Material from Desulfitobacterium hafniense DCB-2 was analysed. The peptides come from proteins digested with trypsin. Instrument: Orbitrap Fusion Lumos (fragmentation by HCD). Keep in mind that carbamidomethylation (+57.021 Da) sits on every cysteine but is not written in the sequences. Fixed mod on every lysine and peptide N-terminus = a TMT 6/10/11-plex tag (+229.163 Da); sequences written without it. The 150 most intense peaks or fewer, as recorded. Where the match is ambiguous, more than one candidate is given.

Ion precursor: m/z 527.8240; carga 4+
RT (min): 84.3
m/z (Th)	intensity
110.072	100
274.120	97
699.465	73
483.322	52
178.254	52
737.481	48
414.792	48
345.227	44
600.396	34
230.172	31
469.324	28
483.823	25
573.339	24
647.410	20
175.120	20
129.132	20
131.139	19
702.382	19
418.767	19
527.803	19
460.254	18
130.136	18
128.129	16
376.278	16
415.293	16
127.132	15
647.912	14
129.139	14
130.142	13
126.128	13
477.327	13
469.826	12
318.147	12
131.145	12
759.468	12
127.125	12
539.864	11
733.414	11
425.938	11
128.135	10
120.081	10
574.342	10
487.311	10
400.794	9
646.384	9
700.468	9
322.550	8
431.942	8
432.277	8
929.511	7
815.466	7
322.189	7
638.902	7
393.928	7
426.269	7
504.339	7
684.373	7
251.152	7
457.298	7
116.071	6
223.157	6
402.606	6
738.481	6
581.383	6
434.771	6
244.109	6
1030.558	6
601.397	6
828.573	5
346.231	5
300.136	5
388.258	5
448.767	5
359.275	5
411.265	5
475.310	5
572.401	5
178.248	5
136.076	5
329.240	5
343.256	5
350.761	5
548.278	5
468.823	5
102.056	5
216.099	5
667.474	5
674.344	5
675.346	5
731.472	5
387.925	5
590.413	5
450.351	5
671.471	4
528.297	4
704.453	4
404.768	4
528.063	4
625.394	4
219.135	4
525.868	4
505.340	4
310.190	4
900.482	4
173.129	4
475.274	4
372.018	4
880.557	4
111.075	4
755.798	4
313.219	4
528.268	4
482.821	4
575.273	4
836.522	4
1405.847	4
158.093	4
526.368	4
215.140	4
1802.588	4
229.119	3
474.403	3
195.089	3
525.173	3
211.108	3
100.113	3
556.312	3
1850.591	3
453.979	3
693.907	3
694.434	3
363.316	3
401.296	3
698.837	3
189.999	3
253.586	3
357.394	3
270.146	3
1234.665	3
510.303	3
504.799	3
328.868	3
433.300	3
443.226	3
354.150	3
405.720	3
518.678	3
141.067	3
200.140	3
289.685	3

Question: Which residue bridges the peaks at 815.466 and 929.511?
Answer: The peaks are 114.045 apart, matching asparagine (N) with residue mass 114.043.

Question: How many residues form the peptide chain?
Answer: Residues: 14.

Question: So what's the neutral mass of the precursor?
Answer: Evaluating 4 × (m/z − 1.00728) gives 2107.267 Da.

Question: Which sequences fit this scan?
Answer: KLQHLTNLELDGIR [99%]

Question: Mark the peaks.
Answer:
y1 175.120
y3 345.227
y4 460.254
y5 573.339
y6 702.382
y7 815.466
y8 929.511
y9 1030.558
b2(2+) 350.761
b3 828.573
b3(2+) 414.792
b4(2+) 483.322
b4(3+) 322.550
b5(2+) 539.864
b6(3+) 393.928
b7(2+) 647.410
b7(3+) 431.942
y1-NH3 158.093
y4-NH3 443.226
y5-NH3 556.312
y6-H2O 684.373
b6-H2O(2+) 581.383
b7-NH3(2+) 638.902
b9-H2O(2+) 759.468
imm. E 102.056
imm. H 110.072
intact tag 230.172
tag reporter 126.128
tag reporter 127.125
tag reporter 127.132
tag reporter 128.129
tag reporter 128.135
tag reporter 129.132
tag reporter 129.139
tag reporter 130.136
tag reporter 130.142
tag reporter 131.139
tag reporter 131.145
imm. H M+1 111.075
y3 M+1 346.231
b3(2+) M+1 415.293
b7(3+) M+1 432.277
b4(2+) M+1 483.823
y5 M+1 574.342
b7(2+) M+1 647.912

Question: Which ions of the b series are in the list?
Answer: b2, b3, b4, b5, b6 and b7.

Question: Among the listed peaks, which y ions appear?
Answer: y1, y3, y4, y5, y6, y7, y8 and y9.

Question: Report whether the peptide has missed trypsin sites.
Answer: 1, namely after K1.

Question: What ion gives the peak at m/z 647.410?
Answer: The peak at m/z 647.410 comes from b7(2+), that is, the first 7 residues (KLQHLTN), charge 2+.